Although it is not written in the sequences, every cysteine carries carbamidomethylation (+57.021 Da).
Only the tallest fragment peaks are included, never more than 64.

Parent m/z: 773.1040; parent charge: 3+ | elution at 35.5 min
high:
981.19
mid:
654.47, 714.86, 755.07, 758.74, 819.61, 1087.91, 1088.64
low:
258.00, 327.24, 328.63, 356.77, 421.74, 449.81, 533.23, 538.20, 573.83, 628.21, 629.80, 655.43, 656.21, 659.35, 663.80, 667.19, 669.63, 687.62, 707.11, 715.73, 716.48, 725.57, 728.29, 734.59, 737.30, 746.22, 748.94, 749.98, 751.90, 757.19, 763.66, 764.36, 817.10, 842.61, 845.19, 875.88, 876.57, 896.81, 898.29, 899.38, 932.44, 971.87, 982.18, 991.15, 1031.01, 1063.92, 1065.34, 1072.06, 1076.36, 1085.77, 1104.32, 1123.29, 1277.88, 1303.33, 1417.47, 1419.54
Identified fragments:
y15^2: 819.61
y16^2: 875.88
y17^2: 932.44
y18^2: 981.19
y18^3: 654.47
y19^3: 687.62
y20^2: 1087.91
b21^2: 1072.06
y13-18^2: 725.57
First choice: AADVPIIVAVNKIDKPTANPDR - confident
Mods: none
Backbone bonds with an ion: 7 of 21
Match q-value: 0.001
Species: Trichococcus patagoniensis
Neutral mass: 2316.290 Da
Residues the ladder does not order: V8-D21

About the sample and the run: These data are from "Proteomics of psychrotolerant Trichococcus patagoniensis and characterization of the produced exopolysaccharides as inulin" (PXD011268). The biological source of the sample is Trichococcus patagoniensis. The peptides result from digestion with trypsin. Measured on LTQ Orbitrap (CID). Fragment tolerance: 0.5 m/z.